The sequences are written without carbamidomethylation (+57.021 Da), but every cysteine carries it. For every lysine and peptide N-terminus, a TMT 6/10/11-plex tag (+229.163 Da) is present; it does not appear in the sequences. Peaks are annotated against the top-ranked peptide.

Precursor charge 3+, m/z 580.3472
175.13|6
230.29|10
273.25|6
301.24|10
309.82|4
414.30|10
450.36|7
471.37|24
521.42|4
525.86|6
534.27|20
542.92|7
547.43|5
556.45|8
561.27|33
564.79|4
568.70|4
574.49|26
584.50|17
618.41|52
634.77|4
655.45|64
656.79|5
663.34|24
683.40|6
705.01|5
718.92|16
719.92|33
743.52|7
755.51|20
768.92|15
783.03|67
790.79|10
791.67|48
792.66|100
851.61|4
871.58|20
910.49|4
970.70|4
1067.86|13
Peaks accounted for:
* 175.13 = y1+ +R
* 521.42 = y4+ +FAQ
* 618.41 = y5+ +P
* 309.82 = y5++
* 542.92 = y9++
* 634.77 = y11++ +LA
* 663.34 = y12++ +G
* 719.92 = y13++ +L
* 301.24 = b1+ +A
* 414.30 = b2+ +L
* 471.37 = b3+ +G
* 584.50 = b4+ +L
* 655.45 = b5+ +A
* 851.61 = b7+ +PV
* 561.27 = b9++ +NR
* 683.40 = b11++ +PF
* 718.92 = b12++ +A
* 783.03 = b13++ +Q
* 871.58 = y7-NH3+
* 273.25 = a1+
* 556.45 = a4+
* 574.49 = parent-H2O+++
Call: ALGLAPVNRPFAQR, 99%
PTMs: only the fixed ones
Elemental formula: C76[13C]4H132N23[15N]O19
Calculated monoisotopic mass: 1738.0205 Da
Precursor error: -0.4 ppm
Bond coverage: 11 of 13
Protein's organism: Paratrimastix pyriformis
Measured neutral mass: 1738.020 Da
Order not shown by the fragments: P6-V7, N8-R9

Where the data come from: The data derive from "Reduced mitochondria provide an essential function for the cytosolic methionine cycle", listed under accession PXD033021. Species of origin: Paratrimastix pyriformis. Recorded for this sample: material: cells; tmt channels: differential centrifugation subcellular fractions (LOPIT). Enzyme used for proteolysis: trypsin. Acquired on Orbitrap Fusion with CID. Fragment masses are of low resolution, good to about 0.5 m/z.